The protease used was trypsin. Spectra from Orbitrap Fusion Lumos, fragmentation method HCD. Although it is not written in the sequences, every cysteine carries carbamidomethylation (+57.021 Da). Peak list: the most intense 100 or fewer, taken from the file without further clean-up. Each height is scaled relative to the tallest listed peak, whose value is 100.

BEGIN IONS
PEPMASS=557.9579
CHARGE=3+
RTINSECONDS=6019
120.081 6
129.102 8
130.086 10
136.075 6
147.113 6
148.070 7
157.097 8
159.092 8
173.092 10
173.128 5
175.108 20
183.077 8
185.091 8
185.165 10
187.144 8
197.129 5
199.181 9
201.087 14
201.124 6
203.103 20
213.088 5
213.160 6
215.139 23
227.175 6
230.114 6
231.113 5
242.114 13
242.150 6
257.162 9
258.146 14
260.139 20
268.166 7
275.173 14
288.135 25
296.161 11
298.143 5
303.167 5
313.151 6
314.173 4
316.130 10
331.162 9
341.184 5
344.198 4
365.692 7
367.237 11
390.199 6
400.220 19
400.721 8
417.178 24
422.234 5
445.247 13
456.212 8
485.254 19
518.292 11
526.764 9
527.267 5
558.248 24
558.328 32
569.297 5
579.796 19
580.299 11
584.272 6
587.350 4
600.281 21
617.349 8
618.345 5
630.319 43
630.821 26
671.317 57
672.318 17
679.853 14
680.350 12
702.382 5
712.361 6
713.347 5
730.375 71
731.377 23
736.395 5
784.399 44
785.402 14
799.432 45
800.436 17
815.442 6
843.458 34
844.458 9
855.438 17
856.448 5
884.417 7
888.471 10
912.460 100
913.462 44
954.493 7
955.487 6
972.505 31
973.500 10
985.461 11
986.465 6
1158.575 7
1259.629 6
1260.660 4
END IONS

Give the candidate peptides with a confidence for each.
EALVTWELPDKDQK, 99%

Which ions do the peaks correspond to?
y1-H2O 129.102; y1-NH3 130.086; y1 147.113; immonium W 159.092; a2 173.092; b2-H2O 183.077; b2 201.087; y2-H2O 257.162; y2-NH3 258.146; y2 275.173; b3-H2O 296.161; b3 314.173; internal PDK 341.184; y6++ 365.692; y3 390.199; internal TWE 417.178; y7++ 422.234; internal PDKD 456.212; y4 518.292; y9++ 579.796; y9++ iso1 580.299; internal PDKDQ 584.272; y10++ 630.319; y10++ iso1 630.821; y11++ 679.853; y11++ iso1 680.350; y6-H2O 712.361; y6-NH3 713.347; y6 730.375; y6 iso1 731.377; y12++ 736.395; y7 843.458; y7 iso1 844.458; y8-H2O 954.493; y8 972.505; y8 iso1 973.500; y9 1158.575; y10 1259.629
Probably co-isolated: TTGALADYFR/2 at m/z 557.78, with b2 203.103; b4 331.162; y3 485.254; y4 600.281; y5 671.317; y6 784.399; y7 855.438; y8 912.460